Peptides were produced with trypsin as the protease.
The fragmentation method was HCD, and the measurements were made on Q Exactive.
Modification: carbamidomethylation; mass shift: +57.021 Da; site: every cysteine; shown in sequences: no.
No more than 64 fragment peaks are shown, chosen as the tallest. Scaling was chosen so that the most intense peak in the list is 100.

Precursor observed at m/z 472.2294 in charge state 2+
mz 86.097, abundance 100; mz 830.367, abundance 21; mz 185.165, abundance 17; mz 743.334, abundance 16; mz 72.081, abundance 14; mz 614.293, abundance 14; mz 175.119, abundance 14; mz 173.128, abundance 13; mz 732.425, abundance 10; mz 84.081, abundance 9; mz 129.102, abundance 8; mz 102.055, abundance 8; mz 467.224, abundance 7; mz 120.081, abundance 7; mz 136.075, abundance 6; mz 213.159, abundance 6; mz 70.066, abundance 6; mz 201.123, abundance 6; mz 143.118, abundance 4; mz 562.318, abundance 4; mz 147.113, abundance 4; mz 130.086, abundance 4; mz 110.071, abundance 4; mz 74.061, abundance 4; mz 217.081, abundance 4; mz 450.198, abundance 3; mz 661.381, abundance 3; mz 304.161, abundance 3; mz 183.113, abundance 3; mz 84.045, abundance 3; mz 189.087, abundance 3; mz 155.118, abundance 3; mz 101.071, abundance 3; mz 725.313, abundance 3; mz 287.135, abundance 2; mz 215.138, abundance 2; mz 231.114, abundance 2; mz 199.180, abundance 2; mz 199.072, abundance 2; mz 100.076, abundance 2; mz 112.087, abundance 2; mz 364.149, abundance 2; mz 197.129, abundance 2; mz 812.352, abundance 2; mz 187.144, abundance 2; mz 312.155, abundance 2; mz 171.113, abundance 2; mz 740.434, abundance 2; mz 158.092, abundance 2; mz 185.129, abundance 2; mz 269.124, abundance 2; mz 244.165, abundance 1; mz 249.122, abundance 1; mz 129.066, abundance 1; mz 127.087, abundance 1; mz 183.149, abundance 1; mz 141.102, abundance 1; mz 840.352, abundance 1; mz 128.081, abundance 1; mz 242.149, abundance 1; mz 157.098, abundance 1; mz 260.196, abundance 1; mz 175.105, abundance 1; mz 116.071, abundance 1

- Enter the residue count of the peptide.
  7 amino acid residues.

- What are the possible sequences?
  LSEFYER
Reliability: 0.99
Close rivals: none in contention

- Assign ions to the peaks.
    84.045 E-H2O immonium
  86.097 L/I immonium
  102.055 E immonium
  112.087 R-NH3 immonium
  120.081 F immonium
  136.075 Y immonium
  158.092 y1-NH3+
  173.128 a2+
  175.119 y1+
  183.113 b2-H2O+
  189.087 int. SE-CO
  199.072 int. SE-H2O
  201.123 b2+
  217.081 int. SE
  287.135 y2-NH3+
  304.161 y2+
  312.155 b3-H2O+
  364.149 int. SEF
  450.198 y3-NH3+
  467.224 y3+
  614.293 y4+
  743.334 y5+
  812.352 y6-H2O+
  830.367 y6+

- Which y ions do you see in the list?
  y1, y2, y3, y4, y5 and y6.

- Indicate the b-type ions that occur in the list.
  b2.

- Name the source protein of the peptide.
  V-type ATP synthase alpha chain (atpA, E6MFQ2, Pseudoramibacter alactolyticus), residues 368 to 374.

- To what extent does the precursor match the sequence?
  Computed m/z 472.2296, giving -0.5 ppm error.